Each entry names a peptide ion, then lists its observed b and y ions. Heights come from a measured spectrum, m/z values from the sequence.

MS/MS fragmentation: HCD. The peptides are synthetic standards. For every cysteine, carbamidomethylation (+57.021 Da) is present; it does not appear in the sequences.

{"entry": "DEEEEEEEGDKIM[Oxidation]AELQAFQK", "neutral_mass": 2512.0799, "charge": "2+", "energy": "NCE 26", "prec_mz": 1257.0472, "peaks": [[147.113, 17, "y1"], [245.077, 18, "b2"], [275.171, 64, "y2"], [422.240, 100, "y3"], [493.277, 89, "y4"], [621.336, 80, "y5"], [632.205, 30, "b5"], [734.420, 80, "y6"], [761.247, 31, "b6"], [876.927, 24, "y15(2+)"], [890.290, 79, "b7"], [934.499, 57, "y8"], [941.449, 79, "y16(2+)"], [1005.970, 70, "y17(2+)"], [1010.912, 27, "b17(2+)"], [1019.332, 70, "b8"], [1046.431, 28, "b18(2+)"], [1070.491, 96, "y18(2+)"], [1081.535, 89, "y9"], [1135.012, 65, "y19(2+)"], [1194.619, 54, "y10"], [1199.534, 81, "y20(2+)"], [1322.714, 60, "y11"], [1432.560, 59, "b12"], [1494.762, 67, "y13"], [1579.595, 32, "b13"], [1623.805, 23, "y14"], [1752.847, 26, "y15"], [1779.675, 26, "b15"]]}

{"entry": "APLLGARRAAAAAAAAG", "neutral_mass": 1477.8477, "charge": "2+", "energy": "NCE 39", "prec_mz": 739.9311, "peaks": [[147.076, 42, "y2"], [169.097, 100, "b2"], [218.114, 14, "y3"], [282.181, 59, "b3"], [289.151, 3, "y4"], [395.265, 19, "b4"], [418.267, 15, "b8(2+)"], [452.287, 4, "b5"], [453.785, 5, "b9(2+)"], [489.304, 12, "b10(2+)"], [514.291, 5, "y12(2+)"], [523.324, 4, "b6"], [524.822, 15, "b11(2+)"], [542.802, 8, "y13(2+)"], [560.341, 26, "b12(2+)"], [595.859, 55, "b13(2+)"], [599.344, 7, "y14(2+)"], [631.378, 66, "b14(2+)"], [655.886, 5, "y15(2+)"], [666.897, 42, "b15(2+)"], [679.425, 12, "b7"], [702.415, 18, "b16(2+)"], [704.413, 23, "y16(2+)"], [800.437, 9, "y10"], [835.526, 3, "b8"], [977.600, 3, "b10"], [1048.637, 4, "b11"], [1084.597, 8, "y13"], [1119.675, 4, "b12"], [1190.712, 5, "b13"], [1197.681, 7, "y14"]]}

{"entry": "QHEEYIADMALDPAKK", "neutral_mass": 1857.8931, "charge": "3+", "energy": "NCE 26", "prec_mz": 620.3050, "peaks": [[147.113, 12, "y1"], [222.152, 24, "y4(2+)"], [266.125, 4, "b2"], [275.208, 8, "y2"], [336.208, 9, "y6(2+)"], [346.245, 3, "y3"], [371.727, 21, "y7(2+)"], [395.167, 4, "b3"], [400.682, 9, "b6(2+)"], [437.247, 34, "y8(2+)"], [443.298, 98, "y4"], [493.714, 26, "b8(2+)"], [494.760, 20, "y9(2+)"], [530.279, 24, "y10(2+)"], [558.325, 52, "y5"], [559.235, 5, "b9(2+)"], [586.821, 4, "y11(2+)"], [668.352, 6, "y12(2+)"], [671.409, 97, "y6"], [687.273, 45, "b5"], [732.874, 4, "y13(2+)"], [742.446, 100, "y7"], [797.395, 33, "y14(2+)"], [800.357, 24, "b6"], [856.901, 4, "b15(2+)"], [865.925, 3, "y15(2+)"], [871.394, 11, "b7"], [873.486, 33, "y8"], [986.421, 40, "b8"], [988.513, 47, "y9"], [1059.550, 32, "y10"], [1117.462, 4, "b9"]]}

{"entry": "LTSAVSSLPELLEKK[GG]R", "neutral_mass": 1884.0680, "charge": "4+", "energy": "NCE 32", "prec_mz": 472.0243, "peaks": [[175.119, 6, "y1"], [215.139, 7, "b2"], [273.180, 2, "y3(2+)"], [373.208, 6, "b4"], [376.224, 20, "y8(3+)"], [394.243, 3, "y5(2+)"], [450.785, 10, "y6(2+)"], [515.306, 11, "y7(2+)"], [545.352, 7, "y3"], [563.833, 100, "y8(2+)"], [620.375, 3, "y9(2+)"], [646.341, 2, "b7"], [663.891, 3, "y10(2+)"], [674.394, 13, "y4"], [707.407, 5, "y11(2+)"], [787.478, 14, "y5"], [900.562, 14, "y6"], [1029.605, 5, "y7"], [1126.658, 5, "y8"]]}

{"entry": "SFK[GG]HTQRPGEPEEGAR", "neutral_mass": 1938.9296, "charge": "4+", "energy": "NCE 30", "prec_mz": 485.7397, "peaks": [[175.119, 16, "y1"], [235.108, 6, "b2"], [303.178, 70, "y3"], [329.661, 41, "y6(2+)"], [366.516, 18, "y10(3+)"], [409.202, 13, "y11(3+)"], [422.209, 11, "b6(2+)"], [428.214, 16, "b10(3+)"], [432.220, 100, "y4"], [460.565, 5, "b11(3+)"], [477.246, 19, "b3"], [488.571, 13, "y13(3+)"], [503.580, 7, "b12(3+)"], [549.270, 86, "y10(2+)"], [561.263, 29, "y5"], [569.284, 39, "y14(3+)"], [613.300, 80, "y11(2+)"], [614.305, 28, "b4"], [618.306, 12, "y15(3+)"], [641.818, 99, "b10(2+)"], [658.315, 19, "y6"], [663.823, 37, "y12(2+)"], [690.344, 7, "b11(2+)"], [732.353, 42, "y13(2+)"], [754.866, 17, "b12(2+)"]]}

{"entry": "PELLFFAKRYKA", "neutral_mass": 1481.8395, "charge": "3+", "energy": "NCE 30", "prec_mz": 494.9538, "peaks": [[218.150, 6, "y2"], [227.103, 48, "b2"], [333.208, 4, "y5(2+)"], [340.187, 23, "b3"], [368.727, 6, "y6(2+)"], [381.213, 4, "y3"], [442.261, 17, "y7(2+)"], [453.271, 12, "b4"], [515.795, 46, "y8(2+)"], [537.314, 12, "y4"], [551.824, 2, "b9(2+)"], [572.337, 50, "y9(2+)"], [600.339, 8, "b5"], [628.879, 98, "y10(2+)"], [665.409, 19, "y5"], [693.401, 100, "y11(2+)"], [736.446, 31, "y6"], [747.408, 6, "b6"], [883.515, 27, "y7"], [1030.583, 17, "y8"], [1143.667, 4, "y9"]]}

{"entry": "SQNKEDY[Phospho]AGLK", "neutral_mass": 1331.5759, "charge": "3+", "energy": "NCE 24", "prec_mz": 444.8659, "peaks": [[147.113, 6, "y1"], [216.098, 18, "b2"], [260.197, 1, "y2"], [317.218, 7, "y3"], [388.255, 8, "y4"], [473.171, 2, "b7(2+)"], [502.228, 11, "y8(2+)"], [559.250, 100, "y9(2+)"], [623.279, 4, "y10(2+)"], [631.285, 8, "y5"], [702.305, 2, "b6"], [746.312, 7, "y6"], [875.355, 6, "y7"], [1073.394, 2, "b9"]]}